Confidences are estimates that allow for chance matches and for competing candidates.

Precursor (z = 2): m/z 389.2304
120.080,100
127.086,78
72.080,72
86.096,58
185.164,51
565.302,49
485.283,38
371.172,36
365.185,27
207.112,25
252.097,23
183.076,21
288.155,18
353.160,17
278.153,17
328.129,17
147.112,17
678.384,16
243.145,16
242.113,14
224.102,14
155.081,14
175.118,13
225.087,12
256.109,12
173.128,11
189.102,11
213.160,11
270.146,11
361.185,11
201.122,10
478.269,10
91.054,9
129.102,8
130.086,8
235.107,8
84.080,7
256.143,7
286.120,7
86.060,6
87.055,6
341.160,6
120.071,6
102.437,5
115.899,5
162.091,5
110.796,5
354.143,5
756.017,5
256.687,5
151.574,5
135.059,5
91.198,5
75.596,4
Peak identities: 147.11 [y_1], 278.15 [y_2], 365.19 [y_3], 478.27 [y_4], 565.30 [y_5], 678.38 [y_6], 213.16 [b_2], 129.10 [y_1-H2O], 130.09 [y_1-NH3], 185.16 [a_2], 270.15 [int SLS-H2O], 288.16 [int SLS], 72.08 [V immonium], 84.08 [K-NH3 immonium], 86.10 [L/I immonium]
Proposed peptide: VLSLSMK
Reliability: 0.99
Chemical formula: C34H64N8O10S
Precursor error: -0.5 ppm
Intensity explained: 39%
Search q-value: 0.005
Observed mass: 776.446 Da

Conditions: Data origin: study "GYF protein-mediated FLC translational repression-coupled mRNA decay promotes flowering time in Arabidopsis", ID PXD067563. Organism: Arabidopsis thaliana. Digestion protease: trypsin. The peptide ions were fragmented by HCD; the mass spectrometer was Orbitrap Eclipse.